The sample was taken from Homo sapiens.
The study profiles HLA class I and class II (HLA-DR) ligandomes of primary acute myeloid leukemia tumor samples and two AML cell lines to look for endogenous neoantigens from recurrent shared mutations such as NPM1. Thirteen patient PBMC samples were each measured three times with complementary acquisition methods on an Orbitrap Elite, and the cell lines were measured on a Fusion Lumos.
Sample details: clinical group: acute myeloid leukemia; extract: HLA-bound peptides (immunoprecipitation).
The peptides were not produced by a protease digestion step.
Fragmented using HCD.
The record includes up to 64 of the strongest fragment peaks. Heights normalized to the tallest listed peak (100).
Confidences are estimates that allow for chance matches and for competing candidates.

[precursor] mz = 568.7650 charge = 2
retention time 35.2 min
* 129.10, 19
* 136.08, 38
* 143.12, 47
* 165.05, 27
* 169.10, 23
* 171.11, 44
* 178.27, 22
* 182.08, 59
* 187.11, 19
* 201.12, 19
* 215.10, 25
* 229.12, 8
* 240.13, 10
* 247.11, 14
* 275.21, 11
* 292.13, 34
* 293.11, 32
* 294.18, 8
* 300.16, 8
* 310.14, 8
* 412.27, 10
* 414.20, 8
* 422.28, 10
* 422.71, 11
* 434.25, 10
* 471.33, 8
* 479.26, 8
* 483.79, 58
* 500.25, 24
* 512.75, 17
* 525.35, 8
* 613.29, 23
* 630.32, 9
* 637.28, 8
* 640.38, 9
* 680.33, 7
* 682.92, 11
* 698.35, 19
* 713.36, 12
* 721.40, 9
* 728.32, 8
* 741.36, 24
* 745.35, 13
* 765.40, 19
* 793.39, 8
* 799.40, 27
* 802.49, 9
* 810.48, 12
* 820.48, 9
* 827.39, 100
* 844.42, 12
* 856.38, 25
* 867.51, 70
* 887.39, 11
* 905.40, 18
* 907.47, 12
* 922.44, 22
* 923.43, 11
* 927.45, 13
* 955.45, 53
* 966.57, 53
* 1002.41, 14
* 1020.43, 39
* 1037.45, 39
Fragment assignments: 136.08 immonium Y, 182.08 y1, 187.11 a2, 215.10 b2, 292.13 y2-H2O, 293.11 y2-NH3, 310.14 y2, 414.20 b7^2, 500.25 b4, 637.28 y5, 680.33 b6-H2O, 698.35 b6, 793.39 y6, 799.40 a7, 827.39 b7, 905.40 y7-NH3, 922.44 y7, 927.45 a8, 955.45 b8, 1020.43 y8-NH3, 1037.45 y8
Matches: {"VDERPTEQY": "99%"}
PTMs: none
Molecular formula: C48H73N13O19
Explained intensity: 44%
Bond coverage: 7 of 8
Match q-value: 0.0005
From protein: 26S proteasome regulatory subunit 6A (PSMC3, P17980)
Taxon: Homo sapiens
Measured neutral mass: 1135.515 Da